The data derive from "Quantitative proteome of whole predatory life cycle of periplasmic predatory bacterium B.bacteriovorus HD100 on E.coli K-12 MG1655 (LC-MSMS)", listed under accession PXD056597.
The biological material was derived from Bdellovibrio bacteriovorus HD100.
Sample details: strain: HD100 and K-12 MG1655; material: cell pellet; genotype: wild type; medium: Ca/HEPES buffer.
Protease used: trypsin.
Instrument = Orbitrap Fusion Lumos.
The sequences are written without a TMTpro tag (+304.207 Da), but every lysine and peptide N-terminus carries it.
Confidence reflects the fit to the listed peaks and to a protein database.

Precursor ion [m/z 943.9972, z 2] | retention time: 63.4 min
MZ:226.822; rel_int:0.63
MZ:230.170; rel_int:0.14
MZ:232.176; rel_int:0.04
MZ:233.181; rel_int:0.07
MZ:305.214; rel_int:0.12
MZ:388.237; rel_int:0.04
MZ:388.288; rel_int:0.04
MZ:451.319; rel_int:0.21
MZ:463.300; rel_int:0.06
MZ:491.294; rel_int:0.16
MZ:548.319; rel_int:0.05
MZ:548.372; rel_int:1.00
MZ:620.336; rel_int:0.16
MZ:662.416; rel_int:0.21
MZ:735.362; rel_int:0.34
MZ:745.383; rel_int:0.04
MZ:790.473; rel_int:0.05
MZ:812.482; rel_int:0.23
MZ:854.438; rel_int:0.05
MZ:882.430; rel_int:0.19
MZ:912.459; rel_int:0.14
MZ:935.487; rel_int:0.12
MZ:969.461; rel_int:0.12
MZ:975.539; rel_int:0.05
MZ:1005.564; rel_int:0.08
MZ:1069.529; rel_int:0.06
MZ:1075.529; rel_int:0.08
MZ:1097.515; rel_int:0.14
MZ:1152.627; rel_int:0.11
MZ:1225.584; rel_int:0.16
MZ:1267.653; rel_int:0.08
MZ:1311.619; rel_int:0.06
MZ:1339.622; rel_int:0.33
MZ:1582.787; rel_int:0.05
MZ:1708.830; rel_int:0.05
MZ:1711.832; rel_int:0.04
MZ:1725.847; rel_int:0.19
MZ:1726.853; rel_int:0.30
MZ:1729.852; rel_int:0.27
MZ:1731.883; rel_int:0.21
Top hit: WEDFSQQNPK
Match probability: 0.99
PTMs: only the fixed ones
Theoretical neutral mass: 1885.9820 Da
Share of listed intensity explained: 59%
Bonds covered: 9 of 9
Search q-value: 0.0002
Protein match: Thiosulfate sulfurtransferase (sseA, Q6MKQ0)
Precursor neutral mass: 1885.980 Da
Order taken from the database: none
Fragment ions:
mz,ion
548.37,y_2
735.36,b_3
1339.62,b_8
451.32,y_1
662.42,y_3
882.43,b_4
491.29,b_1
1225.58,b_7
620.34,b_2
1097.52,b_6
935.49,prec-NH3 2+
305.21,cleaved tag
969.46,b_5
1152.63,y_7
1267.65,y_8
1005.56,y_6
463.30,a_1
1311.62,a_8
1069.53,a_6
790.47,y_4
854.44,a_4